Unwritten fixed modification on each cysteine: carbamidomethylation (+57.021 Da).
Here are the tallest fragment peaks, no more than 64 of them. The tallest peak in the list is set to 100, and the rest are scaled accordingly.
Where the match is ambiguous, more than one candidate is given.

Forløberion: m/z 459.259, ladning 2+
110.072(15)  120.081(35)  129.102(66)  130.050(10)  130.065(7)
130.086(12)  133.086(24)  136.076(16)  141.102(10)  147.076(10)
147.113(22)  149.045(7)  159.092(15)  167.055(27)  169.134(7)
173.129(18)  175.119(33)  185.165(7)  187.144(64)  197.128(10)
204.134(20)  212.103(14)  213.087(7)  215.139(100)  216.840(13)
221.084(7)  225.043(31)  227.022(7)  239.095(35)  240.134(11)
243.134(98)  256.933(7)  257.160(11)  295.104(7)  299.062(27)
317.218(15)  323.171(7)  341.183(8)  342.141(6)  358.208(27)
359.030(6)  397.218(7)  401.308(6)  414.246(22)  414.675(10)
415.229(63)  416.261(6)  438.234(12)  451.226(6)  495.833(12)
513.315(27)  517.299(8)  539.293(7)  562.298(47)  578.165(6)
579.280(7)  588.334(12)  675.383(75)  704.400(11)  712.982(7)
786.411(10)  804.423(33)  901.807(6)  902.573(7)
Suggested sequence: IEIFGPNK [99%]
Formula: C43H68N10O12 | Calculated monoisotopic mass: 916.5018 Da | Matched intensity: 48% | Backbone bonds with an ion: 6 of 7 | Precursor neutral mass: 916.503 Da | Residues the ladder does not order: P6-N7
Marked peaks: y1 = 147.113; y3 = 358.208; y4 = 415.229; y5 = 562.298; y6 = 675.383; y7 = 804.423; b2 = 243.134; y1-18 = 129.102; y1-17 = 130.086; y3-17 = 341.183; y4-18 = 397.218; y7-18 = 786.411; a2 = 215.139; int PN = 212.103; immonium F = 120.081

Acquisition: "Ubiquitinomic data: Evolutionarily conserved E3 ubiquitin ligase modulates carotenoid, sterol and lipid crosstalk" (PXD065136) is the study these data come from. The biological source of the sample is Phaffia rhodozyma. Sample details: strain: CBS 6938; genotype: wild type; material: cells; time: 12 h culture; extract: K-ε-GG ubiquitin remnant peptide enrichment. Protein digestion was performed with trypsin. Data were collected with HCD fragmentation on Q Exactive HF-X.